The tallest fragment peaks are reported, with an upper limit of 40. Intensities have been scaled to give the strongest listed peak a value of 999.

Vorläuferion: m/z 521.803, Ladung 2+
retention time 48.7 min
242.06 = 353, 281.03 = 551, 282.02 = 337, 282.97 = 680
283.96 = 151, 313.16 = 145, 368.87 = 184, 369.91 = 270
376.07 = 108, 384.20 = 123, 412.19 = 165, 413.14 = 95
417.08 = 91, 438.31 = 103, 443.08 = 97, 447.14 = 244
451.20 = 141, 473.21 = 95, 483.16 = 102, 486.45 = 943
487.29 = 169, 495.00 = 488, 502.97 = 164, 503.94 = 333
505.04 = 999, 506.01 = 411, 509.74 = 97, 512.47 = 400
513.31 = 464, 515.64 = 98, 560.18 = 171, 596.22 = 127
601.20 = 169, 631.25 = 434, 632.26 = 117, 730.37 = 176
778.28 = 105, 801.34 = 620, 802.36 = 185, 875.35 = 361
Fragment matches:
m/z 376.07: y3
m/z 447.14: y4
m/z 560.18: y5
m/z 281.03: y5^2
m/z 631.25: y6
m/z 730.37: y7
m/z 801.34: y8
m/z 242.06: b2
m/z 313.16: b3
m/z 412.19: b4
m/z 483.16: b5
m/z 596.22: b6
m/z 384.20: a4
m/z 512.47: parent-18^2
m/z 632.26: y6+i
m/z 802.36: y8+i
Best match: LQAVALANSR - secure
Mods: none; Monoisotopic mass: 1041.5931 Da; Explained intensity: 36%; Bonds covered: 6 of 9; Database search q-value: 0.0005; Protein match: Uncharacterized protein (PIBRA_LOCUS7077, A0A9P0TNA7); Precursor neutral mass: 1041.591 Da; Order taken from the database: L1-Q2, N8-R10

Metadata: Sample origin: Pieris rapae rapae. The study characterizes the sperm proteome of the Cabbage White butterfly, comparing fertilizing eupyrene sperm with anucleate apyrene sperm. Sperm morphs were separated by panning from wild-caught adult males, pooled three males per biological replicate (six per morph), and analyzed label-free with technical replicates. Recorded for this sample: health: wild-caught adult male. The proteins underwent trypsin digestion. Mass spectrometer Orbitrap Fusion Lumos, fragmentation CID. Fragment masses are of low resolution, good to about 0.5 m/z.